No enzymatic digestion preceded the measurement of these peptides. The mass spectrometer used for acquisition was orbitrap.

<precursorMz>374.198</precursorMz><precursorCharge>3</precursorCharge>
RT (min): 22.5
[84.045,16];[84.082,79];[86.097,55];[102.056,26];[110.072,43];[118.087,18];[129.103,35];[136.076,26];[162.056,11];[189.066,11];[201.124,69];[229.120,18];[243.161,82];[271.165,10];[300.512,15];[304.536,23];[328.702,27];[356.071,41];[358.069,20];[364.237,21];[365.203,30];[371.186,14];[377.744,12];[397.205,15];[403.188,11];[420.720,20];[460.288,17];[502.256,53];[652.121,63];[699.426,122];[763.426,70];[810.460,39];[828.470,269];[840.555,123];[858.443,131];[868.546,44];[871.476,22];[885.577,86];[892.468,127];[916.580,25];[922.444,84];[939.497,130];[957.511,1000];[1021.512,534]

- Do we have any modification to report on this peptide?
  Yes. Present: oxidation on M4.

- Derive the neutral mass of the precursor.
  Neutral mass = 3 × (m/z − 1.00728) = 1119.572 Da.

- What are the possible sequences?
  VEEM(+15.99)RSRVV
Estimated probability: 99%

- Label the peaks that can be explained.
  84.045 [Imm-E-H2O] | 102.056 [Imm-E] | 118.087 [y1] | 201.124 [a2] | 229.120 [b2] | 460.288 [y4] | 502.256 [b8++] | 699.426 [y6-CH4SO] | 763.426 [y6] | 828.470 [y7-CH4SO] | 892.468 [y7] | 939.497 [b8-CH4SO] | 957.511 [y8-CH4SO] | 1021.512 [y8]

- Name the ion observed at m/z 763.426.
  The signal at m/z 763.426 corresponds to y6, namely the last 6 residues (MRSRVV), charge 1+.